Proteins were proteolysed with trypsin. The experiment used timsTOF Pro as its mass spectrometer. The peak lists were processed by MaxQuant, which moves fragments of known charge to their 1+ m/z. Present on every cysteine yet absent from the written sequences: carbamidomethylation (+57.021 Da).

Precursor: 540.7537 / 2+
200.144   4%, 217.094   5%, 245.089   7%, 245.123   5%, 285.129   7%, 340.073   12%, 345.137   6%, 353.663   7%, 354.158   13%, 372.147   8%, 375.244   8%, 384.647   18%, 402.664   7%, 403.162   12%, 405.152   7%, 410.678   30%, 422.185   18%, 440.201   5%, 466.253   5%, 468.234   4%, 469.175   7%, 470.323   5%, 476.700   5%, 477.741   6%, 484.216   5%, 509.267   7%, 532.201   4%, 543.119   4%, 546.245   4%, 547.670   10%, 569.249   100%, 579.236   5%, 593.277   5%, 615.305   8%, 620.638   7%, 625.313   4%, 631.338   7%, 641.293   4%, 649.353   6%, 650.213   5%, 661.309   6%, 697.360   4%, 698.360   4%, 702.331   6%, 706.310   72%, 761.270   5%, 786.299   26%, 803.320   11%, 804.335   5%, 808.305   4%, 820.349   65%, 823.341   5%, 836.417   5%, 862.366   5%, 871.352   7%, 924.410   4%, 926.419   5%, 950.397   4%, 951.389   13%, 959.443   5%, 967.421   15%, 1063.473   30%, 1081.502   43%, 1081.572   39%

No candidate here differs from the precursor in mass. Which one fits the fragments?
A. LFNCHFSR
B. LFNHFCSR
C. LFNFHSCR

B, which is LFNHFCSR.

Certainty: secure, 99%
Annotated peaks: 245.123 [y2-NH3]; 285.129 [y4++]; 353.663 [y5++]; 405.152 [y3-NH3]; 410.678 [y6++]; 422.185 [y3]; 484.216 [y7++]; 532.201 [internal HFCS]; 546.245 [internal FNHF]; 569.249 [y4]; 706.310 [y5]; 803.320 [y6-NH3]; 820.349 [y6]; 950.397 [y7-NH3]; 967.421 [y7]